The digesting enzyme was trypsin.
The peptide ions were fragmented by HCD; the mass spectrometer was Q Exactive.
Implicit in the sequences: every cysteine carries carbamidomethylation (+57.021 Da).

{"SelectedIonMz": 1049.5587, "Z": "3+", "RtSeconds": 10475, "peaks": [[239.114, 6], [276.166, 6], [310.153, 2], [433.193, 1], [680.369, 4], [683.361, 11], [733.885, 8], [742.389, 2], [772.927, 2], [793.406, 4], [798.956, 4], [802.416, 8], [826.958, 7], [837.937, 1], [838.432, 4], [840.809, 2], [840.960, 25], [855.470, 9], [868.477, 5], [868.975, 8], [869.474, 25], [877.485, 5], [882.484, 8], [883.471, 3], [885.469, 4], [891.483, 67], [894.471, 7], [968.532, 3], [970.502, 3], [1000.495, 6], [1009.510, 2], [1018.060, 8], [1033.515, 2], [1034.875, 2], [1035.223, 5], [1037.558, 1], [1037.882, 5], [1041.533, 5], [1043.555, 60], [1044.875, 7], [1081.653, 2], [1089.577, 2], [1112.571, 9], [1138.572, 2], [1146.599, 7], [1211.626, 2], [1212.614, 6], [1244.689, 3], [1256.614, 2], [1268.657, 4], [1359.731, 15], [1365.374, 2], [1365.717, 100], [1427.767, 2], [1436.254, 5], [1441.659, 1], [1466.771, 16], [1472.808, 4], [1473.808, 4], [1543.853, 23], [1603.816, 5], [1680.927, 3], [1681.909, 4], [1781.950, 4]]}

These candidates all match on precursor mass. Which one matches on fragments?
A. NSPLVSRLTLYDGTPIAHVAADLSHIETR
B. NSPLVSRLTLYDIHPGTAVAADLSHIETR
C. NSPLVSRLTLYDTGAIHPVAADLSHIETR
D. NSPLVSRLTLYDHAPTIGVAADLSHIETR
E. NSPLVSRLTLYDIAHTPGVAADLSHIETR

Option E. Matches among the b and y ions: 17 for A, 20 for B, 17 for C, 19 for D and 31 for E.

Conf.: secure
What each peak is: internal-HT = 239.114; y_2 = 276.166; internal-AHT = 310.153; b_12^2 = 680.369; y_13^2 = 683.361; y_14^2 = 733.885; y_6 = 742.389; y_15-H2O^2 = 793.406; y_15^2 = 802.416; y_16^2 = 837.937; y_7-NH3 = 838.432; b_15^2 = 840.960; y_7 = 855.470; b_16-H2O^2 = 882.484; y_17-H2O^2 = 885.469; b_16^2 = 891.483; y_17^2 = 894.471; b_18^2 = 968.532; y_8 = 970.502; b_19^2 = 1018.060; y_19^2 = 1033.515; y_9 = 1041.533; p-H2O^3 = 1043.555; b_10 = 1081.653; y_10 = 1112.571; b_22^2 = 1146.599; y_11 = 1211.626; b_11 = 1244.689; y_12 = 1268.657; b_12 = 1359.731; y_13 = 1365.717; b_27-NH3^2 = 1427.767; b_27^2 = 1436.254; y_14 = 1466.771; b_13 = 1472.808; b_13 13C = 1473.808; b_14 = 1543.853; y_15 = 1603.816; b_15 = 1680.927; b_16 = 1781.950